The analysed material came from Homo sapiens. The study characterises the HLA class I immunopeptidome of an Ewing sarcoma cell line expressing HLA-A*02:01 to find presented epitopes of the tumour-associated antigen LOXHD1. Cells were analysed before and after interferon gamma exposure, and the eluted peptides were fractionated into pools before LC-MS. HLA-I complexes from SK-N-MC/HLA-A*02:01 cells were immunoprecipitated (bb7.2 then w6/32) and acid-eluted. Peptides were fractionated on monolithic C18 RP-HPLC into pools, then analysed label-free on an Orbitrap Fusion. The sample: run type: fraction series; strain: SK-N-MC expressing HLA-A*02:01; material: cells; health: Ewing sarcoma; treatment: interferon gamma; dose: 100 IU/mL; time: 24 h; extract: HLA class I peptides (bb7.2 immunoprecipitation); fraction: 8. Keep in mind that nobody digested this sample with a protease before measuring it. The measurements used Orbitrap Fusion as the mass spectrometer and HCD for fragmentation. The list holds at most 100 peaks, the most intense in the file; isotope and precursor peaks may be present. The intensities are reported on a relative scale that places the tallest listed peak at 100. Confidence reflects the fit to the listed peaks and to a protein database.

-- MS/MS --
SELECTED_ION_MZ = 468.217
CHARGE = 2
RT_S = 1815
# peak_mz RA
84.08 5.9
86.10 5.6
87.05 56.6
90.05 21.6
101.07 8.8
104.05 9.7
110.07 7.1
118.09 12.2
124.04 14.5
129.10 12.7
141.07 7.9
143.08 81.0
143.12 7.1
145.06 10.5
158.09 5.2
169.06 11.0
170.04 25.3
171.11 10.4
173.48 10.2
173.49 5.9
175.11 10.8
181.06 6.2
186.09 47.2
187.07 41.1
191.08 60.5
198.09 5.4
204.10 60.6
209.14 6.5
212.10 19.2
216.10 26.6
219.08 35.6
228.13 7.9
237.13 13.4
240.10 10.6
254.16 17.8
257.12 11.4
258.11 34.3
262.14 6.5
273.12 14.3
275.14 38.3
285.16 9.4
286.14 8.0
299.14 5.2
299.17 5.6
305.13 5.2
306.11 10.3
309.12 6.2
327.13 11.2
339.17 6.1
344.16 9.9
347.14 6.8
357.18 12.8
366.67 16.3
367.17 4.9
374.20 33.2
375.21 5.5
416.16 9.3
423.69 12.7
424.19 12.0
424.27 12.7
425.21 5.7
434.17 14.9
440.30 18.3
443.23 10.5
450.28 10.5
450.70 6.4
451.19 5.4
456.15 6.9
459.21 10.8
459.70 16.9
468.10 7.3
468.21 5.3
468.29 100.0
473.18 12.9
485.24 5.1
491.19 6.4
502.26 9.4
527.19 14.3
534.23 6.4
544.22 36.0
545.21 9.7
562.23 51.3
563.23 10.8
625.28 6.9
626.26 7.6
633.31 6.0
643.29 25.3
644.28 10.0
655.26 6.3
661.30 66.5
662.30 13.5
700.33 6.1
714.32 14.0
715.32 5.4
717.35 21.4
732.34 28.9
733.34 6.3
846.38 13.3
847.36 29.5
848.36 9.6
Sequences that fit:
1. SMSQGAVANA: very strong
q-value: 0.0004
Organism: Homo sapiens
Precursor neutral mass: 934.419 Da
Order not shown by the fragments: S1-M2
Marked peaks: y1 = 90.05 | y2 = 204.10 | y3 = 275.14 | y4 = 374.20 | y6 = 502.26 | y8 = 717.35 | b2 = 219.08 | b3 = 306.11 | b4 = 434.17 | b5 = 491.19 | b6 = 562.23 | b7 = 661.30 | b8 = 732.34 | b9 = 846.38 | y2-H2O = 186.09 | y2-NH3 = 187.07 | y3-H2O = 257.12 | y3-NH3 = 258.11 | y4-NH3 = 357.18 | y6-NH3 = 485.24 | y8-NH3 = 700.33 | b4-H2O = 416.16 | b5-H2O = 473.18 | b6-H2O = 544.22 | b6-NH3 = 545.21 | b7-H2O = 643.29 | b7-NH3 = 644.28 | b8-H2O = 714.32 | a2 = 191.08 | a6 = 534.23 | a7 = 633.31 | p-H2O++ = 459.21 | p-NH3++ = 459.70 | int(AV-CO) = 143.12 | int(AV) = 171.11 | int(SQ-H2O) = 198.09 | int(SQ) = 216.10 | int(GAV) = 228.13 | int(SQG) = 273.12 | int(VAN) = 285.16 | int(GAVA) = 299.17 | int(SQGA) = 344.16 | int(MSQ) = 347.14 | immonium N = 87.05 | immonium Q = 101.07 | immonium M = 104.05 | y4 isotope = 375.21 | b6 isotope = 563.23 | b7 isotope = 662.30 | b8 isotope = 733.34